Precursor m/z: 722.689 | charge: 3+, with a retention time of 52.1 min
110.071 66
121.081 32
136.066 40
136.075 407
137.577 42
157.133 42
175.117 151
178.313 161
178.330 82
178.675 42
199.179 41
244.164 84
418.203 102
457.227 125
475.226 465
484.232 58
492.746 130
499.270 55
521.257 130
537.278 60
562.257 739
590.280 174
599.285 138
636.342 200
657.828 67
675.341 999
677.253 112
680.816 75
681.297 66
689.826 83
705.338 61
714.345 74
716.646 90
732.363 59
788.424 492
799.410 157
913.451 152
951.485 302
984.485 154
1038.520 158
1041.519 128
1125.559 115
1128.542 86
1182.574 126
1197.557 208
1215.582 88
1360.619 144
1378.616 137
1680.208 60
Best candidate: GAVHTAVYNAGSSYILSGGADR [0.99]
Modifications: none | Monoisotopic mass: 2165.0501 Da | Matched intensity: 82% | Bond coverage: 14 of 21 | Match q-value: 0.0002 | Order taken from the database: G1-A6, G19-D21
Assigned peaks:
- 110.071: immonium H
- 136.075: immonium Y
- 175.117: y1
- 418.203: y4
- 457.227: b9²⁺
- 475.226: y5
- 484.232: b10-NH3²⁺
- 492.746: b10²⁺
- 521.257: b11²⁺
- 537.278: b6
- 562.257: y6
- 599.285: b13-H2O²⁺
- 636.342: b7
- 675.341: y7
- 680.816: b14-H2O²⁺
- 689.826: b14²⁺
- 788.424: y8
- 799.410: b8
- 913.451: b9
- 951.485: y9
- 984.485: b10
- 1038.520: y10
- 1041.519: b11
- 1125.559: y11
- 1128.542: b12
- 1182.574: y12
- 1197.557: b13-H2O
- 1215.582: b13
- 1360.619: b14-H2O
- 1378.616: b14

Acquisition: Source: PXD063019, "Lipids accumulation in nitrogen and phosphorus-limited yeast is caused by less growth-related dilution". The study covers Yarrowia lipolytica and Rhodotorula toruloides. Digestion: trypsin. For these spectra the fragmentation method was HCD.